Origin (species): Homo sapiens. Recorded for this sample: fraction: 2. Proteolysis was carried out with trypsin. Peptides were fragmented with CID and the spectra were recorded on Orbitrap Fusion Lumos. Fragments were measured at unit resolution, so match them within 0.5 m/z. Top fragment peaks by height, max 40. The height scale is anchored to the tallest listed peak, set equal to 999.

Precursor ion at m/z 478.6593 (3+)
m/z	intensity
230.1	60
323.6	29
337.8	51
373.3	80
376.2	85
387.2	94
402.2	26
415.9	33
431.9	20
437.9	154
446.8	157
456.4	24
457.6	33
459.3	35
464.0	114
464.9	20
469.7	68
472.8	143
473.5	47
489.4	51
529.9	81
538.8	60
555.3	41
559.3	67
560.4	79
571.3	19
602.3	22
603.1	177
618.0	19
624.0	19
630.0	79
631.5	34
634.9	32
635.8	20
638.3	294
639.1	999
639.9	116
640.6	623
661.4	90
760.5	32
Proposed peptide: [+229.1629]-SK[+229.1629]VTAIK[+229.1629] [99%]
Modified residues: a TMT 6/10/11-plex tag on the N-terminus, a TMT 6/10/11-plex tag on K2 and a TMT 6/10/11-plex tag on K7; Theoretical neutral mass: 1432.9586 Da; Error: -1.8 ppm; Backbone bonds with an ion: 6 of 6; From protein: BET1 homolog (BET1, O15155); Species: Homo sapiens; Measured neutral mass: 1432.956 Da; Stretches of unproven order: none
Ion assignments: y1 (376.2), y2 (489.4), y3 (560.4), y4 (661.4), y5 (760.5), y6^2 (559.3), y6^3 (373.3), b2^2 (337.8), b3^2 (387.2), b4^2 (437.9), b5^2 (473.5), b6^2 (529.9), prec-18^3 (472.8)